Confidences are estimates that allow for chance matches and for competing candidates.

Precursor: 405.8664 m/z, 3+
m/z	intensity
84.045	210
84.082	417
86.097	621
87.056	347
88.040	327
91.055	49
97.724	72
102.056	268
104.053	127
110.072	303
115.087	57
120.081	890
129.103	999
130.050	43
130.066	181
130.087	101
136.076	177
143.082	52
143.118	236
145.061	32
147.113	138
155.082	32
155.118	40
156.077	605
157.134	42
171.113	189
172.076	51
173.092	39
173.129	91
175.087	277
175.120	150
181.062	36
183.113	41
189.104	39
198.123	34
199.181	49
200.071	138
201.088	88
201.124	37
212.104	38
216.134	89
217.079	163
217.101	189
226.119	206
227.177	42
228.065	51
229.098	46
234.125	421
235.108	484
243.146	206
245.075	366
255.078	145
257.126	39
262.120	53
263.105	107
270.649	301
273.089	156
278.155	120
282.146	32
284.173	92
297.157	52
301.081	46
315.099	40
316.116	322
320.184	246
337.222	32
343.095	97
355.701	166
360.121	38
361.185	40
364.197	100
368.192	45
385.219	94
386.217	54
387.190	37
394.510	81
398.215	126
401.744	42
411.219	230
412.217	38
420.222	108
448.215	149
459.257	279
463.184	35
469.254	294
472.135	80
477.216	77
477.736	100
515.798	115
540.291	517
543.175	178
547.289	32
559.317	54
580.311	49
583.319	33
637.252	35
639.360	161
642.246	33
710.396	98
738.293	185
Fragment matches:
| m/z | ion |
|---|---|
| 156.077 | y1 |
| 284.173 | y2 |
| 398.215 | y3 |
| 469.254 | y4 |
| 540.291 | y5 |
| 270.649 | y5(2+) |
| 639.360 | y6 |
| 320.184 | y6(2+) |
| 710.396 | y7 |
| 355.701 | y7(2+) |
| 420.222 | y8(2+) |
| 477.736 | y9(2+) |
| 262.120 | b2 |
| 411.219 | y8-H2O(2+) |
| 360.121 | b3-NH3 |
| 87.056 | a1 |
| 234.125 | a2 |
| 257.126 | int. AAN |
| 316.116 | int. DEA |
| 385.219 | int. AANK |
| 463.184 | int. FDEA |
| 84.045 | E-H2O immonium |
| 84.082 | K-NH3 immonium |
| 88.040 | D immonium |
| 102.056 | E immonium |
| 110.072 | H immonium |
| 120.081 | F immonium |
Candidates, best first:
#1 NFDEAVAANKH, high, 99%
Mods: none
Chemical formula: C52H78N16O18
Mass error: +7.7 ppm
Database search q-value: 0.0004
Protein's organism: Nematostella vectensis
Observed mass: 1214.577 Da
Termini: one end was not made by the enzyme

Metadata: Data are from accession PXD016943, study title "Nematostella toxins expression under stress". Species sampled: Nematostella vectensis. The sample: material: whole polyps (3 females pooled); strain: North Carolina population; treatment: control (20 °C, normal conditions). The protease used was trypsin. The instrument in this experiment was Q Exactive; ions were fragmented by HCD.